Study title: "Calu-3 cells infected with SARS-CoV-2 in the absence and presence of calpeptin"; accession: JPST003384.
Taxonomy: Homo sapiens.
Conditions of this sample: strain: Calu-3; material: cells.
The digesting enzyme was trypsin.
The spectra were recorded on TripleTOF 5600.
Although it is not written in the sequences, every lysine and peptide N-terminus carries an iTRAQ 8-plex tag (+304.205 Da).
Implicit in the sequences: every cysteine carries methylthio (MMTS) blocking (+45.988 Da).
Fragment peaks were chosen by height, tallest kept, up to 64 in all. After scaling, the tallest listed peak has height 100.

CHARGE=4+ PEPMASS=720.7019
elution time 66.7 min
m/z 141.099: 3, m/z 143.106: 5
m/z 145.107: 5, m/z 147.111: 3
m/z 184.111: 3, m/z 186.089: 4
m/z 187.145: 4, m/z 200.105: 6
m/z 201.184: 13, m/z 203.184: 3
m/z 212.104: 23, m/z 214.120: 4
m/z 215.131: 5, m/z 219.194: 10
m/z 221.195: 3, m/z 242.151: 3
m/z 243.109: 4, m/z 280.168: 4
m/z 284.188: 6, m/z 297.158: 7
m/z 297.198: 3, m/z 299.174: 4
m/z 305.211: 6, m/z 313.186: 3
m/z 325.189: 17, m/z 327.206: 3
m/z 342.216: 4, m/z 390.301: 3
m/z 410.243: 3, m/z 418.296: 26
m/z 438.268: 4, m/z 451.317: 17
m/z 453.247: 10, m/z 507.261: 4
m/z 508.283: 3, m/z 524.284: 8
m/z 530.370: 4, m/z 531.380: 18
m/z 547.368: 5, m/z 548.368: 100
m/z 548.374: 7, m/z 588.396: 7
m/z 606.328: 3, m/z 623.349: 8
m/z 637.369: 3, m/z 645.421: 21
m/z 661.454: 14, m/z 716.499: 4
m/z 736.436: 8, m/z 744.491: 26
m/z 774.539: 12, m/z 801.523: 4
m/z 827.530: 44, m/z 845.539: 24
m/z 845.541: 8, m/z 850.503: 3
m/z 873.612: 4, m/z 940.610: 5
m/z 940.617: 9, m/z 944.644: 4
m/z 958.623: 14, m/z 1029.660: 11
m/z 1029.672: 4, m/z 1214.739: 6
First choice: LLGGVTIAQGGVLPNIQAVLLPK
Est. probability: 0.99
Modifications: only the fixed ones
Chemical formula: C119[13C]14H231N33[15N]2O34
Precursor error: -1.7 ppm
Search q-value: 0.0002
Residues whose order the peaks leave open: Q9-G10, G11-Q17
Fragment annotation: 186.089 = int. QG | 212.104 = int. PN | 214.120 = int. GGV | 242.151 = int. IQ | 243.109 = int. QGG | 299.174 = int. QAV | 305.211 = tag ion | 313.186 = int. IAQ | 325.189 = int. LPN | 390.301 = a(1) | 418.296 = b(1) | 438.268 = int. LPNI | 451.317 = y(1) | 453.247 = int. PNIQ | 524.284 = int. PNIQA | 531.380 = b(2) | 548.368 = y(2) | 588.396 = b(3) | 623.349 = int. PNIQAV | 645.421 = b(4) | 661.454 = y(3) | 716.499 = a(5) | 744.491 = b(5) | 774.539 = y(4) | 827.530 = b(6)-H2O | 845.539 = b(6) | 873.612 = y(5) | 940.610 = b(7)-H2O | 944.644 = y(6) | 958.623 = b(7) | 1029.660 = b(8) | 1214.739 = b(10)